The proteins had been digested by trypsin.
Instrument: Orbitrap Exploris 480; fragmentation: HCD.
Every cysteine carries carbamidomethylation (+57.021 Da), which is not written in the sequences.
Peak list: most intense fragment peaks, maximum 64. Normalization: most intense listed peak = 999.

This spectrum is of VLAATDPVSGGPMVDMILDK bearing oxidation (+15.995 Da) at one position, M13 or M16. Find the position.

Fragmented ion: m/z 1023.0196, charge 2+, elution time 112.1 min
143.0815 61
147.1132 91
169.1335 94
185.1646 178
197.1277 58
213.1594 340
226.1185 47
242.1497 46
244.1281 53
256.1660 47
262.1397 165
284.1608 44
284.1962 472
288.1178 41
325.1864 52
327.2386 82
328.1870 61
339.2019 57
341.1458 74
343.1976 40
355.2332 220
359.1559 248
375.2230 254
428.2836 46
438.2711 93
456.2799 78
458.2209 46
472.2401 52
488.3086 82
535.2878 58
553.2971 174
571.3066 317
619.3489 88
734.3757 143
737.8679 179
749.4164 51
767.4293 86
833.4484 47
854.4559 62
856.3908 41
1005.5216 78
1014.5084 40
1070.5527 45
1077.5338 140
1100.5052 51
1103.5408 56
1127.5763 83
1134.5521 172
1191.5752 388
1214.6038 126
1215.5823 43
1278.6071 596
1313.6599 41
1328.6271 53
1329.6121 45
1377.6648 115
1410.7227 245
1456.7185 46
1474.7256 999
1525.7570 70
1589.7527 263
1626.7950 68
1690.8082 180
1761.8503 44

M13 is the site: VLAATDPVSGGPM[Oxidation]VDMILDK. A modification at M13 accounts for y5 at 619.3489, y6 at 734.3757 and y7 at 833.4484, whereas one at M16 does not.

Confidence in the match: 0.99
Peak annotations: 143.0815 = internal AA; 147.1132 = y1; 169.1335 = internal PV-CO; 185.1646 = a2; 197.1277 = internal PV; 213.1594 = b2; 244.1281 = y2-H2O; 256.1660 = internal LAA; 262.1397 = y2; 284.1608 = internal PVS; 284.1962 = b3; 288.1178 = internal ATD; 327.2386 = a4; 355.2332 = b4; 359.1559 = internal AATD; 375.2230 = y3; 428.2836 = a5; 438.2711 = b5-H2O; 456.2799 = b5; 488.3086 = y4; 553.2971 = b6-H2O; 571.3066 = b6; 619.3489 = y5; 734.3757 = y6; 737.8679 = y14++; 749.4164 = b8-H2O; 767.4293 = b8; 833.4484 = y7; 854.4559 = b9; 1014.5084 = precursor-NH3++; 1070.5527 = y10-CH4SO; 1077.5338 = y9; 1127.5763 = y11-CH4SO; 1134.5521 = y10; 1191.5752 = y11; 1214.6038 = y12-CH4SO; 1278.6071 = y12; 1377.6648 = y13; 1410.7227 = y14-CH4SO; 1456.7185 = y14-H2O; 1474.7256 = y14; 1525.7570 = y15-CH4SO; 1589.7527 = y15; 1626.7950 = y16-CH4SO; 1690.8082 = y16; 1761.8503 = y17